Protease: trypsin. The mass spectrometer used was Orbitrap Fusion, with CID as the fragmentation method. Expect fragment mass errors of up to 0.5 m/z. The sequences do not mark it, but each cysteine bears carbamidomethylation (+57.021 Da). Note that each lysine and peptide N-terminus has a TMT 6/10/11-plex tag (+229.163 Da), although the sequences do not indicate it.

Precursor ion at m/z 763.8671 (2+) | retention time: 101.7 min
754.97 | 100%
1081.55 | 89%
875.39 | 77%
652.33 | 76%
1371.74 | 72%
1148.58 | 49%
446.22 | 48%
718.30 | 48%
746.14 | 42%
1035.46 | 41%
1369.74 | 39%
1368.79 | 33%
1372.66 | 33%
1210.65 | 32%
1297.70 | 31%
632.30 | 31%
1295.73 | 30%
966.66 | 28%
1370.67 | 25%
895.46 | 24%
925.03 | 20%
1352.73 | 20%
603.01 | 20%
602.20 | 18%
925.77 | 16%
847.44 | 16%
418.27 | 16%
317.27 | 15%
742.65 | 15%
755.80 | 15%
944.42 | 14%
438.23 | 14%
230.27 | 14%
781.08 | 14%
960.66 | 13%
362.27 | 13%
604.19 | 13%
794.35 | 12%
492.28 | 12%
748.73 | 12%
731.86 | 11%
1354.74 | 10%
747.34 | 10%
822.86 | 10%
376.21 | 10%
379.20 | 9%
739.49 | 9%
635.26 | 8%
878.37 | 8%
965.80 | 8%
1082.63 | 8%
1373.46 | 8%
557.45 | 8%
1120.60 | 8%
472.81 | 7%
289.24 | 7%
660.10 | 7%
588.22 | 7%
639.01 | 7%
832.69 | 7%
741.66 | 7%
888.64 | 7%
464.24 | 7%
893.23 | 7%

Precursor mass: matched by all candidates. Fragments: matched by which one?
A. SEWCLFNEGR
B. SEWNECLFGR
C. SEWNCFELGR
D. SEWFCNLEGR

Choice B (SEWNECLFGR). The b and y ions that match come to 8 for A, 16 for B, 10 for C and 10 for D.

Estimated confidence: 99%
Peaks accounted for: y_3 = 379.20, y_4 = 492.28, y_5 = 652.33, y_7 = 895.46, y_8 = 1081.55, y_9 = 1210.65, b_1 = 317.27, b_2 = 446.22, b_3 = 632.30, b_4 = 746.14, b_5 = 875.39, b_6 = 1035.46, b_7 = 1148.58, b_8 = 1295.73, b_9 = 1352.73, y_3-NH3 = 362.27, y_5-NH3 = 635.26, y_7-NH3 = 878.37, a_1 = 289.24, a_2 = 418.27, a_5 = 847.44, a_7 = 1120.60, precursor-H2O 2+ = 754.97, y_8 iso1 = 1082.63